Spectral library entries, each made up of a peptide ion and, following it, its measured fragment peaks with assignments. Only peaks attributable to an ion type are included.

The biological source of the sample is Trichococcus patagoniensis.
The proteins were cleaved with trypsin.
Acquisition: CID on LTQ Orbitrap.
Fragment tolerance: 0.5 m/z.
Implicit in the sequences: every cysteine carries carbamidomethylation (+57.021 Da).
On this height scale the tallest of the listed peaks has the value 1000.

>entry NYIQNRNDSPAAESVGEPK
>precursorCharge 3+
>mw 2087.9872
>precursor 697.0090
mz RelativeIntensity ion
373.22 94 y3 or y7^2+
492.65 446 y10^2+
536.16 166 y11^2+
553.21 373 b9^2+
601.78 129 b10^2+
616.39 79 y6
637.02 90 b11^2+
663.79 87 b12-H2O^2+
672.80 148 b12^2+
737.21 179 b13^2+
745.28 198 y7
780.63 84 b14^2+
785.83 100 y15^2+
816.19 136 y8
821.34 112 b15-H2O^2+
849.80 580 y16^2+
858.91 427 b16^2+
887.13 137 y9
897.35 188 y17-H2O^2+
906.29 1000 y17^2+
914.38 144 b17-H2O^2+
923.38 817 b17^2+
984.18 534 y10
1018.18 89 b8
1105.30 629 b9
$$$$
Est. probability: 99%

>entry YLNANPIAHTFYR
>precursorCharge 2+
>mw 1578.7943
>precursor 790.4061
mz RelativeIntensity ion
391.23 57 b3
462.09 54 b4
559.13 120 b5-NH3
559.97 38 b5-NH3 M+1
576.17 107 b5
586.26 84 y4
595.20 54 y10^2+
652.22 178 y11^2+
709.01 61 y12^2+
723.25 140 y5
724.39 53 y5 M+1
781.25 99 precursor-H2O^2+
794.29 76 y6
840.23 41 b8-NH3
907.39 36 y7
994.44 106 b9
1004.45 1000 y8
1095.37 39 b10
1118.45 226 y9
1119.63 65 y9 M+1
1303.43 61 y11
$$$$
Est. probability: 99%